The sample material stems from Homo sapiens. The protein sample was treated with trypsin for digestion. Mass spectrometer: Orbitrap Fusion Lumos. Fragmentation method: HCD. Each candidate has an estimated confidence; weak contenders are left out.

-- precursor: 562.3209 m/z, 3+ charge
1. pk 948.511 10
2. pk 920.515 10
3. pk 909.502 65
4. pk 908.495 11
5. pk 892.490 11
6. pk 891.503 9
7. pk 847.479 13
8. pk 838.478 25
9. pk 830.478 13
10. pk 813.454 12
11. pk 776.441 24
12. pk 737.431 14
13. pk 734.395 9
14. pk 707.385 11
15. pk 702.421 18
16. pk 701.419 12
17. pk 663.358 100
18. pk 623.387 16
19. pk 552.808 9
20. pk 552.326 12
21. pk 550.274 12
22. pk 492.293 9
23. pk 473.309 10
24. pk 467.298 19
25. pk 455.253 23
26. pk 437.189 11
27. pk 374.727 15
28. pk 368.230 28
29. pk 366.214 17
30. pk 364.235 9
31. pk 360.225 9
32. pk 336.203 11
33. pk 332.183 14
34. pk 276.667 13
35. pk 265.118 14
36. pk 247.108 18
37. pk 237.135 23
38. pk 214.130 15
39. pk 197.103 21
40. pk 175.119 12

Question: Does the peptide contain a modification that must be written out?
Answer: Negative.

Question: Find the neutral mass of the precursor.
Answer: With 1.00728 as the proton mass, (m/z − 1.00728) × 3 = 1683.941 Da.

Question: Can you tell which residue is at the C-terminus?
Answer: Leucine or isoleucine, L/I.

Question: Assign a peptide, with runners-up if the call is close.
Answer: IIHGNQIATNGVVHVI
Estimated probability: 99%
Not ruled out: none close

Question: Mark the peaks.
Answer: 368.230 y3, 467.298 y4, 623.387 y6, 737.431 y7, 838.478 y8, 364.235 b3, 663.358 b6, 332.183 b6(2+), 776.441 b7, 847.479 b8, 891.503 y9-H2O, 892.490 y9-NH3, 237.135 int(VH), 336.203 int(VVH), 437.189 int(HGNQ)

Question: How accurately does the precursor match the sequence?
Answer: The m/z calculates to 562.3213, so the error is -0.7 ppm.

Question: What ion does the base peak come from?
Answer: m/z 663.358 is due to b6, that is, the first 6 residues (IIHGNQ), charge 1+.

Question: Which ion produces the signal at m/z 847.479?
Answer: m/z 847.479 is identified as b8, representing the first 8 residues (IIHGNQIA), charge 1+.